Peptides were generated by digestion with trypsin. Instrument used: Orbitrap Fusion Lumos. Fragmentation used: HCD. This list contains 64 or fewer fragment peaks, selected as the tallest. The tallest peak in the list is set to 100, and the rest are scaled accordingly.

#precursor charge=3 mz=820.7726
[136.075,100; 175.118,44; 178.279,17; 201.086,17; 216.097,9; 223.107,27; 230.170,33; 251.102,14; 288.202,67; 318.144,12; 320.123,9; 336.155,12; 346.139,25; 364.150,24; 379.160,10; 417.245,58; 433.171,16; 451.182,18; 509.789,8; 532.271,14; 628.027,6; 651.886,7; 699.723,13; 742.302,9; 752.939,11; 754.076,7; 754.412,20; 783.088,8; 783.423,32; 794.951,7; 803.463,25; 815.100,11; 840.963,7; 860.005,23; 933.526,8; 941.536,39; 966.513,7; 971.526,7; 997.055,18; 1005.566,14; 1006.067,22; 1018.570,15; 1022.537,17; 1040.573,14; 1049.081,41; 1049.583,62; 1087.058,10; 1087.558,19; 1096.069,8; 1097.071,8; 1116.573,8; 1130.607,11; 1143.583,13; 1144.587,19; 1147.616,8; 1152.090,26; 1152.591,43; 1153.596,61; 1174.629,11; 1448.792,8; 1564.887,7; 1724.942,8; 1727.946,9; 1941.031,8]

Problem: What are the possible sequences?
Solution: (+42.01)-ASYSQYLTK(+229.16)EK(+229.16)EDELR
Match confidence: 99%

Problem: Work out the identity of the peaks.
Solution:
136.08,imm(Y)
288.20,y2
1049.58,y13²⁺ M+1
417.25,y3
175.12,y1
1049.08,y13²⁺
941.54,y11²⁺
230.17,tag ion
223.11,int SY-CO
346.14,b3-H2O
803.46,y9²⁺
364.15,b3
860.01,y10²⁺
1006.07,y12²⁺ M+1
754.41,y14³⁺ M+1
1087.56,b14²⁺ M+1
451.18,b4
997.06,y12-NH3²⁺
201.09,b2
1022.54,b13²⁺
433.17,b4-H2O
1018.57,y6
532.27,y4
251.10,int SY
1005.57,y12²⁺
1040.57,y13-NH3²⁺
699.72,y13³⁺
336.16,a3
752.94,y8²⁺
815.10,parent-NH3³⁺
1130.61,y14²⁺
379.16,int YSQ
1087.06,b14²⁺
216.10,int SQ
742.30,b6
509.79,y6²⁺
1147.62,y7
783.09,y15³⁺
794.95,y9-NH3²⁺
754.08,y14³⁺